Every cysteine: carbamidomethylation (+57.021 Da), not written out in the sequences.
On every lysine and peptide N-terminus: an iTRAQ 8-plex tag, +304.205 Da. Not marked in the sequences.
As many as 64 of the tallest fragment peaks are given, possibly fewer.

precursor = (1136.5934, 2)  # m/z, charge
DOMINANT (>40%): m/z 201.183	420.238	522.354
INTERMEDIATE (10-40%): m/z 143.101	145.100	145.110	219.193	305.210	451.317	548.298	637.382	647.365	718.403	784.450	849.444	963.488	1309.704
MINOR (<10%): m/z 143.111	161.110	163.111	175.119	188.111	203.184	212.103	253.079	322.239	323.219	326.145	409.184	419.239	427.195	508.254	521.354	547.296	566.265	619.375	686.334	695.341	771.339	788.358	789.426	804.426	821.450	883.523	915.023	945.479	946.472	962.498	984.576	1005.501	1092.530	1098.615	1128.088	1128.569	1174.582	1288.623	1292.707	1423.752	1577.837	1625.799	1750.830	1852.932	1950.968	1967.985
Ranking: {"N(deam)QVAMNPNNTVFDAK": "99%"}
Modifications: deamidation on N1
Theoretical neutral mass: 2271.1779 Da
Precursor error: -2.5 ppm
Share of listed intensity explained: 61%
Cleavages seen: 13 of 14
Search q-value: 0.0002
Fragment assignments: internal-NP 212.10; cleaved tag 305.21; internal-NPN 326.15; b1+ 420.24; internal-PNNT 427.20; y1+ 451.32; y2+ 522.35; b2+ 548.30; a3+ 619.38; y3+ 637.38; b3+ 647.37; b4+ 718.40; y4+ 784.45; a5+ 821.45; b5+ 849.44; y5+ 883.52; b6-H2O+ 945.48; b6+ 963.49; y6+ 984.58; y7+ 1098.62; parent-NH3++ 1128.09; b8+ 1174.58; b9+ 1288.62; y9+ 1309.70; y10+ 1423.75; b13+ 1750.83

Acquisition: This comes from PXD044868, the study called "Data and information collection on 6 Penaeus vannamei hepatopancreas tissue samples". organism=Penaeus vannamei. Hepatopancreas protein extraction, iTRAQ labelling of pooled subgroups (3 per group), LC-MS/MS on a Q Exactive HF. Sample details: material: hepatopancreas; treatment: white spot syndrome virus infection; time: 12 h post infection. Enzyme used for proteolysis: trypsin. Spectrometer: Q Exactive HF.